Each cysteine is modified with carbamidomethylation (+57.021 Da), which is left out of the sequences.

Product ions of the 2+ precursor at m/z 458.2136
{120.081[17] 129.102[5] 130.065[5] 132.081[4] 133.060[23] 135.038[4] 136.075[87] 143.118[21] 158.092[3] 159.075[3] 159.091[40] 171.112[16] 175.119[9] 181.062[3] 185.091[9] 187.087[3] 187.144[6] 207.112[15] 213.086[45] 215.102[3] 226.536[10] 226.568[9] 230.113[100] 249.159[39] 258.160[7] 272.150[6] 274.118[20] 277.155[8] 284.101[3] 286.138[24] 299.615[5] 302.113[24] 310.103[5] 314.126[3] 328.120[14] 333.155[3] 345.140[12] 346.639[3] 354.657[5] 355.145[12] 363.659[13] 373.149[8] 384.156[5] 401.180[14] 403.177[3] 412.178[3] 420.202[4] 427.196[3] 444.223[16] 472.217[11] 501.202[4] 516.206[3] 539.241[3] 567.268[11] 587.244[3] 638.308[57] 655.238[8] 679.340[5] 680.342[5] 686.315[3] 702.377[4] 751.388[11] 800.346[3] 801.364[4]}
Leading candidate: VADWVDPN
Estimated confidence: 99%
Modifications: none | Molecular formula: C41H58N10O14 | Theoretical neutral mass: 914.4134 Da | Matched intensity: 40% | Backbone bonds with an ion: 6 of 7 | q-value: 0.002 | Organism: Fervidobacterium changbaicum | Measured neutral mass: 914.413 Da | Cleavage: one end was not made by the enzyme
Fragment ions:
{120.081[17][?] 129.102[5][?] 130.065[5][?] 132.081[4][?] 133.060[23][y1] 135.038[4][?] 136.075[87][?] 143.118[21][a2] 158.092[3][?] 159.075[3][?] 159.091[40][immonium W] 171.112[16][b2] 175.119[9][?] 181.062[3][?] 185.091[9][?] 187.087[3][?] 187.144[6][?] 207.112[15][?] 213.086[45][y2-NH3] 215.102[3][?] 226.536[10][?] 226.568[9][?] 230.113[100][y2] 249.159[39][?] 258.160[7][?] 272.150[6][?] 274.118[20][?] 277.155[8][?] 284.101[3][?] 286.138[24][b3] 299.615[5][?] 302.113[24][?] 310.103[5][?] 314.126[3][?] 328.120[14][?] 333.155[3][?] 345.140[12][y3] 346.639[3][?] 354.657[5][?] 355.145[12][?] 363.659[13][?] 373.149[8][ADW internal] 384.156[5][?] 401.180[14][DWV internal] 403.177[3][?] 412.178[3][?] 420.202[4][?] 427.196[3][?] 444.223[16][a4] 472.217[11][b4] 501.202[4][?] 516.206[3][DWVD internal] 539.241[3][?] 567.268[11][?] 587.244[3][?] 638.308[57][?] 655.238[8][?] 679.340[5][?] 680.342[5][?] 686.315[3][b6] 702.377[4][?] 751.388[11][?] 800.346[3][?] 801.364[4][?]}

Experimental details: This one is from Fervidobacterium changbaicum. Proteins were subjected to digestion with trypsin. The data come from Orbitrap Exploris 480.